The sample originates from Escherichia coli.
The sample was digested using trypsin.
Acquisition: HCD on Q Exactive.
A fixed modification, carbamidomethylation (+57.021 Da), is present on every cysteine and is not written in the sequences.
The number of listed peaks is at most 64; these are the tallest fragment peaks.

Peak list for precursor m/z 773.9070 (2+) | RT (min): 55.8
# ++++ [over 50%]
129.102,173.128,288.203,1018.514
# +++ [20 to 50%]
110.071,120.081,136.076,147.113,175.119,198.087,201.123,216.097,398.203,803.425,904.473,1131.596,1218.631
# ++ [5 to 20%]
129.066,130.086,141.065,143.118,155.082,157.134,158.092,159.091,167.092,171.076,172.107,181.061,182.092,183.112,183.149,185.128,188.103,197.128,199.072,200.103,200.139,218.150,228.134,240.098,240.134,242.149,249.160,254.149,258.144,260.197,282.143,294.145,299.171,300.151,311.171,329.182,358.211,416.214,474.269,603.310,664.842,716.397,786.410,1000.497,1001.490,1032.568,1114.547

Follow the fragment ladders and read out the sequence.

The precursor ion at m/z 773.9070 carries charge 2+, so its neutral mass is 1545.799 Da.

Take water plus a proton (19.018) as the start and read the y series from the C-terminus:
y1 175.119: +156.101 = R
y2 288.203: +113.084 = L/I
y? 474.269: +186.066 = a gap that could be W, or A + D, or E + G
y? 603.310: +129.041 = E
y? 716.397: +113.087 = L/I
y? 803.425: +87.028 = S
y? 904.473: +101.048 = T
y? 1018.514: +114.041 = N
y? 1131.596: +113.082 = L/I
y? 1218.631: +87.035 = S
Difference between MH+ and the last y ion: 328.18 = residues not identified by this step

From the N-terminus, the b series, with one proton (1.007) as its origin:
b2 201.123: +200.116 = a gap that could be L/I + S, or T + V
b3 329.182: +128.059 = Q
b4 416.214: +87.032 = S

Partial sequence: [200.116 Da]QSLNTSLE[186.066 Da]LR. Mass does not tell L from I, so L stands for either.

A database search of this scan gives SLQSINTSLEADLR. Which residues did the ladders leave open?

SL weighs 200.116, for the gap of 200.116.
AD weighs 186.064, for the gap of 186.066.
Peptide mass: 1545.800 Da (calculated).

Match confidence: 99%
Fragment ions: 288.203 y_2; 173.128 a_2; 1018.514 y_9; 201.123 b_2; 175.119 y_1; 1218.631 y_11; 198.087 internal-QS-H2O; 398.203 b_4-H2O; 803.425 y_7; 216.097 internal-QS; 904.473 y_8; 1131.596 y_10; 329.182 b_3; 311.171 b_3-H2O; 474.269 y_4; 603.310 y_5; 1001.490 y_9-NH3; 416.214 b_4; 716.397 y_6; 228.134 internal-IN; 200.139 internal-IN-CO; 242.149 internal-LQ; 1000.497 y_9-H2O; 183.112 b_2-H2O; 158.092 y_1-NH3; 188.103 internal-QS-CO; 664.842 y_12-H2O 2+